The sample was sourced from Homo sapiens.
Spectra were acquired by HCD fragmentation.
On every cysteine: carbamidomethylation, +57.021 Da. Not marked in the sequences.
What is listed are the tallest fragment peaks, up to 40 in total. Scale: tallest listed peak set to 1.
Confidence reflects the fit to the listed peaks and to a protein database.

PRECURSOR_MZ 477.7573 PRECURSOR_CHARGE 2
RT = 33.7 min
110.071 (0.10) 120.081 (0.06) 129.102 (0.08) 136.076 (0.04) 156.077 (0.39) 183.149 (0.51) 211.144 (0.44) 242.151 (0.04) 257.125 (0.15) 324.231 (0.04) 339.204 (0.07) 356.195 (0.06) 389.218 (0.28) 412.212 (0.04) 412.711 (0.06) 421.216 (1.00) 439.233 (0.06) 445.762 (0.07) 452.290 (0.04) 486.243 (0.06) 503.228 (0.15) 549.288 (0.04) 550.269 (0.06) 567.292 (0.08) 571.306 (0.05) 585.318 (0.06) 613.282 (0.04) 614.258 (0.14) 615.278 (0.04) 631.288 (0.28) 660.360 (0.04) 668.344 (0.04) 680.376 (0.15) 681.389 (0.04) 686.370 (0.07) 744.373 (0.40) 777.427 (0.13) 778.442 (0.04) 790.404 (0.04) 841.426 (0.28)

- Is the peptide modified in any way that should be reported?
  Yes. Modification entry: oxidation on M5.

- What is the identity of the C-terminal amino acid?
  It is histidine (H).

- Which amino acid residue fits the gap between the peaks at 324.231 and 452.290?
  The spacing comes out at 128.059. That corresponds to glutamine (Q), residue mass 128.059.

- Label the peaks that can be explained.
  110.071 is Imm-H | 156.077 is y1 | 183.149 is a2 | 211.144 is b2 | 242.151 is int LQ | 257.125 is y2 | 324.231 is b3 | 339.204 is int PLQ | 356.195 is y3 | 389.218 is y7-64^2 | 412.212 is y7-18^2 | 421.216 is y7^2 | 439.233 is y4-64 | 445.762 is parent-64^2 | 452.290 is b4 | 503.228 is y4 | 567.292 is y5-64 | 613.282 is y5-18 | 614.258 is y5-17 | 631.288 is y5 | 680.376 is b6-18 | 744.373 is y6 | 777.427 is y7-64 | 841.426 is y7

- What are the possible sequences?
  1. LPLQM[Oxidation]VTH - 99%

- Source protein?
  Galectin-4 (LGALS4, P56470), residues 128 to 135.